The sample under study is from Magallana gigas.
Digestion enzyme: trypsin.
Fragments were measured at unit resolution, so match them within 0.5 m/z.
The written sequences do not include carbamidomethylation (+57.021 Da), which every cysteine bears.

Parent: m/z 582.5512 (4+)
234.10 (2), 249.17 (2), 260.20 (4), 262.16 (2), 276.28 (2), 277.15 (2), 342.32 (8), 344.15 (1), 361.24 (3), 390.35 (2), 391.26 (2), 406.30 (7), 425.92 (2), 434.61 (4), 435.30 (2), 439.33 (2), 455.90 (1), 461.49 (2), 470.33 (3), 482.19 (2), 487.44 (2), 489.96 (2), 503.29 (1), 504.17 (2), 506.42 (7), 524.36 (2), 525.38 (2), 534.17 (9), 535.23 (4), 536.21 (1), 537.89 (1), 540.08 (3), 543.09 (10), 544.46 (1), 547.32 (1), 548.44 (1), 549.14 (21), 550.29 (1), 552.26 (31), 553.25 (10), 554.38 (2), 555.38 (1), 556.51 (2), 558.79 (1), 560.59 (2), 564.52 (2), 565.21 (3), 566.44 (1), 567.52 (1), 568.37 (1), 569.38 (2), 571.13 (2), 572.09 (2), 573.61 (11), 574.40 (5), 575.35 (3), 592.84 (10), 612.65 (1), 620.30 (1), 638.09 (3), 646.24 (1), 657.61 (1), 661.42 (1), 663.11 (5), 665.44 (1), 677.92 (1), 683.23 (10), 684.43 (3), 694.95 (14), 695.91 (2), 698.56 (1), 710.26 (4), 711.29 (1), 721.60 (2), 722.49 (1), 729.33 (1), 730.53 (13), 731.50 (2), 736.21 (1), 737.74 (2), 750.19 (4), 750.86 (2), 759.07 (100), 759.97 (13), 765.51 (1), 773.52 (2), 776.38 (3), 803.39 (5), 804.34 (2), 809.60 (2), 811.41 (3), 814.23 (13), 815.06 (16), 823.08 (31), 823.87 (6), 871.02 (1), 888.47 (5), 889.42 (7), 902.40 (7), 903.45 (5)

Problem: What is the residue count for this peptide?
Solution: Length: 21 residues.

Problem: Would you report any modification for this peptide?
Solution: No modifications to list.

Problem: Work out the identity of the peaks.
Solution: {"y2": 234.10, "y4": 482.19, "y6": 710.26, "y11(2+)": 638.09, "y12(2+)": 694.95, "y13(2+)": 730.53, "y14(2+)": 759.07, "y15(2+)": 823.08, "y15(3+)": 549.14, "y16(2+)": 888.47, "y16(3+)": 592.84, "b5": 552.26, "b6": 683.23, "b7": 811.41, "b5-H2O or b15-H2O(3+)": 534.17, "y15-H2O(2+) or y15-NH3(2+)": 814.23, "b5 isotope": 553.25, "b6 isotope": 684.43, "y6 isotope": 711.29}

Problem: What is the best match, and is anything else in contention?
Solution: {"HTVTIMQGANNIHTVLDFTSK": "99%"}

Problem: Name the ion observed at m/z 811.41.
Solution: m/z 811.41 corresponds to b7, i.e. the first 7 residues (HTVTIMQ), charge 1+.

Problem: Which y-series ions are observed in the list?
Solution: y2, y4, y6, y11, y12, y13, y14, y15 and y16.

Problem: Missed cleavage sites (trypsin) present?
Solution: Zero.